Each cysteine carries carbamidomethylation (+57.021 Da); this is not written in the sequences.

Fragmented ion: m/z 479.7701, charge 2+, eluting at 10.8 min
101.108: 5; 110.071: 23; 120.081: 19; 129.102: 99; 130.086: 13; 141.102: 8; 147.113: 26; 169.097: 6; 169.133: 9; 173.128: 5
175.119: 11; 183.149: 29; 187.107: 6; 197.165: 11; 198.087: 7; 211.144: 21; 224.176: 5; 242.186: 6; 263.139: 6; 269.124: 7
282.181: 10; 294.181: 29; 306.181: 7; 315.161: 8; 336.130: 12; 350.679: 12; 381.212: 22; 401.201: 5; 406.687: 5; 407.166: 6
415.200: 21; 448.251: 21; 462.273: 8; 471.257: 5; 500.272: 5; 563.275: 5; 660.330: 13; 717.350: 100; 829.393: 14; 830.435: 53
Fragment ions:
* 175.119 = y1 +R
* 448.251 = y4 +SSV
* 563.275 = y5 +D
* 660.330 = y6 +P
* 717.350 = y7 +G
* 830.435 = y8 +L
* 242.186 = b2 +KL
* 224.176 = b2-H2O
* 282.181 = b3-NH3
* 101.108 = a1
* 471.257 = precursor-NH3^2
Possible identities: {"KLGPDSSVR": "near certain"}
Mods: none; Theoretical neutral mass: 957.5243 Da; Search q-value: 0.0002; Taxon: Homo sapiens

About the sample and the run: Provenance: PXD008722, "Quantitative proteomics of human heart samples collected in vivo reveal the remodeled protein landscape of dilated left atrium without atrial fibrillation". Source organism: Homo sapiens. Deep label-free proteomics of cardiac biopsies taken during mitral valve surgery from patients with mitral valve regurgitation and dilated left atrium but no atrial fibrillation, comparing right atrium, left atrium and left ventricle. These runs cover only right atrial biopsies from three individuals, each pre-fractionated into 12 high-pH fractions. Sample details: material: right atrium biopsy; clinical group: mitral valve regurgitation; fraction: 4. The digesting enzyme was trypsin. Fragmentation by HCD; spectra measured on Q Exactive.